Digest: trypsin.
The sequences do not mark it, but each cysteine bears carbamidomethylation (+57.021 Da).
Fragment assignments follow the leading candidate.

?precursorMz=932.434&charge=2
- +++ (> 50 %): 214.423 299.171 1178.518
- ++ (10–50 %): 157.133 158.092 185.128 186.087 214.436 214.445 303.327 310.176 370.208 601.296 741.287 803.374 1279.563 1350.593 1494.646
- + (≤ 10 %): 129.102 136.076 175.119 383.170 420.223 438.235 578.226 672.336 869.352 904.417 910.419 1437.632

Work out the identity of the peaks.
- y2 +YK, 310.176
- y3 +Q, 438.235
- y4 +Y, 601.296
- y5 +A, 672.336
- y6 +M, 803.374
- y9 +PDY, 1178.518
- y10 +T, 1279.563
- y11 +A, 1350.593
- y12 +S, 1437.632
- y13 +G, 1494.646
- b2 +AI, 185.128
- b3 +N, 299.171
- b4 +A, 370.208
- y1-H2O, 129.102
- y3-H2O, 420.223
- a2, 157.133
- internal NA-CO, 158.092
- internal NA, 186.087
- internal PDYMA, 578.226
- internal PDYMAY, 741.287
- immonium Y, 136.076

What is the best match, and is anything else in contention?
- AINAGSATPDYMAYQYK (99%)

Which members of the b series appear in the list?
b2, b3 and b4.